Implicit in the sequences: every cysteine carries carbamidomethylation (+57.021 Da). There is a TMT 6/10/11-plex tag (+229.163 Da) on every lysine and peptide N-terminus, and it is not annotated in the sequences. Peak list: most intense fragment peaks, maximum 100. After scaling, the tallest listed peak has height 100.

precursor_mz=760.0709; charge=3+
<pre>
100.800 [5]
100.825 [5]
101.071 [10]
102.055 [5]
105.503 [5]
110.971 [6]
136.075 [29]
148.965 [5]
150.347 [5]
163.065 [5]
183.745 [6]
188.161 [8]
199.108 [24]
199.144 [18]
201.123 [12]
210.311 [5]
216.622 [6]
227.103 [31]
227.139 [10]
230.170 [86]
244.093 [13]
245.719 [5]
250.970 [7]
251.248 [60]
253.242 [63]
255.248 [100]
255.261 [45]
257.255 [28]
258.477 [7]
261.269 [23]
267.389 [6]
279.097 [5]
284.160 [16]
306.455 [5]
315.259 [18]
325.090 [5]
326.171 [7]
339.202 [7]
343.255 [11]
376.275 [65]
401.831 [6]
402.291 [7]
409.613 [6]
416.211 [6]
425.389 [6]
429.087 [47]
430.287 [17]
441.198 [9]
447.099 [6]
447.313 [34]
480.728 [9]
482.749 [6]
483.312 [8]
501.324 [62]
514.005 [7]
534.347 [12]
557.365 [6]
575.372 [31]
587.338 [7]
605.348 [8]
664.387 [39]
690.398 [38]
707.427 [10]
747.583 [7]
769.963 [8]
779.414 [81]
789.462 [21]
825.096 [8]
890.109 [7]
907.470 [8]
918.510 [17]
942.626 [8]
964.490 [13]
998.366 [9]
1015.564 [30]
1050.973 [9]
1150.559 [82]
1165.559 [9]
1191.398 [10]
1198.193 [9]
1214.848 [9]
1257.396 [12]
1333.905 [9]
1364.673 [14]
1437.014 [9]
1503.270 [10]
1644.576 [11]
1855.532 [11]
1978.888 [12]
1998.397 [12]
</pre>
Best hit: ISAYDQGADLPEVDQAK (prob. 0.99)
Modified residues: only the fixed ones; Molecular formula: C94[13C]8H162N22[15N]2O34; Mass error: +0.6 ppm; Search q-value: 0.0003; Protein match: Phospholipase A2, group XIIB (A0A3Q2CKG5); Protein positions: 52-68; Residues the ladder does not order: A8-D9
Peak identities:
mz,ion
376.275,y1
447.313,y2
575.372,y3
690.398,y4
789.462,y5
918.510,y6
1015.564,y7
343.255,b1
430.287,b2
501.324,b3
664.387,b4
779.414,b5
907.470,b6
964.490,b7
1150.559,b9
557.365,y3-H2O
483.312,b3-H2O
315.259,a1
402.291,a2
244.093,int. GAD
326.171,int. DLP
441.198,int. PEVD
101.071,imm(Q)
102.055,imm(E)
136.075,imm(Y)
230.170,cleaved tag

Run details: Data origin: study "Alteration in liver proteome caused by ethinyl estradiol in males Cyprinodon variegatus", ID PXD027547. The biological material was derived from Cyprinodon variegatus. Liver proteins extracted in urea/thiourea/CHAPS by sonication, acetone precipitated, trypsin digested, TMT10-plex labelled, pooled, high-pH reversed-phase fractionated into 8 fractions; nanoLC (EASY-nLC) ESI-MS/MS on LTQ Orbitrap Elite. Conditions of this sample: run type: fraction series; material: liver; sex: male; TMT mix: 5 ethinyl estradiol 100 ng/L pools and 5 solvent control (DMSO) pools; time: 7 days exposure. The enzyme used for digestion was trypsin. MS/MS acquired on LTQ Orbitrap Elite.